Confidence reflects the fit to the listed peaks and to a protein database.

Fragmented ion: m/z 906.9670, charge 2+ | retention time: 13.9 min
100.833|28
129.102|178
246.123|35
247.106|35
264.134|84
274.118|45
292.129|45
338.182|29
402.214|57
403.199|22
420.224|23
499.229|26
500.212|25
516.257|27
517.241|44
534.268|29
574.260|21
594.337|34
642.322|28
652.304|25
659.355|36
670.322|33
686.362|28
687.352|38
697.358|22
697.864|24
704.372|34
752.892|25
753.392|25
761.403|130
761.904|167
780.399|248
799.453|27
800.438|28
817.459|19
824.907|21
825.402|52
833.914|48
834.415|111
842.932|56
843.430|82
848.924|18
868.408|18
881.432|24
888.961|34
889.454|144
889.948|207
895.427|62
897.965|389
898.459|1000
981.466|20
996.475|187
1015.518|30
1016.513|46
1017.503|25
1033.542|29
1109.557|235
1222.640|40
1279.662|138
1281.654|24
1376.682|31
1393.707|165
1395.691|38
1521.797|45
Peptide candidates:
1. QYKNGIITDGERYQK (prob. 0.99)
Mods: none; Molecular formula: C79H125N23O26; Calculated mass: 1811.9166 Da; Precursor mass error: +1.6 ppm; Explained intensity: 82%; From protein: DNA-directed RNA polymerase subunit beta' (rpoC, B2UQY1); Location: 678-692; Protein's organism: Akkermansia muciniphila; Neutral mass: 1811.919 Da; Residues the ladder does not order: G10-E11, R12-Q14
Matched peaks: 129.10 (y1-H2O), 264.13 (a2), 274.12 (b2-H2O), 292.13 (b2), 402.21 (b3-H2O), 403.20 (b3-NH3), 420.22 (b3), 516.26 (b4-H2O), 517.24 (b4-NH3), 534.27 (b4), 574.26 (b5-NH3), 594.34 (y4), 686.36 (b6-H2O), 687.35 (b6-NH3), 697.36 (y12^2), 697.86 (y12^2 13C), 704.37 (b6), 752.89 (y13-NH3^2), 753.39 (y13-NH3^2 13C), 761.40 (y13^2), 761.90 (y13^2 13C), 780.40 (y6), 799.45 (b7-H2O), 817.46 (b7), 824.91 (b14-H2O^2), 825.40 (b14-NH3^2), 833.91 (b14^2), 834.42 (y14-NH3^2), 842.93 (y14^2), 843.43 (y14^2 13C), 895.43 (y7), 897.97 (p-H2O^2), 898.46 (p-NH3^2), 996.48 (y8), 1015.52 (b9-H2O), 1016.51 (b9-NH3), 1109.56 (y9), 1222.64 (y10), 1279.66 (y11), 1376.68 (y12-NH3), 1393.71 (y12), 1521.80 (y13)

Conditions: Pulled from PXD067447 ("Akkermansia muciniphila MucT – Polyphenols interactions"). The material is from Akkermansia muciniphila ATCC BAA-835. Sample conditions: strain: MucT (ATCC BAA-835); material: cells; medium: basal medium; treatment: vehicle control; time: 21 h. enzyme=trypsin. The fragmentation method was HCD, and the measurements were made on Orbitrap Exploris 480.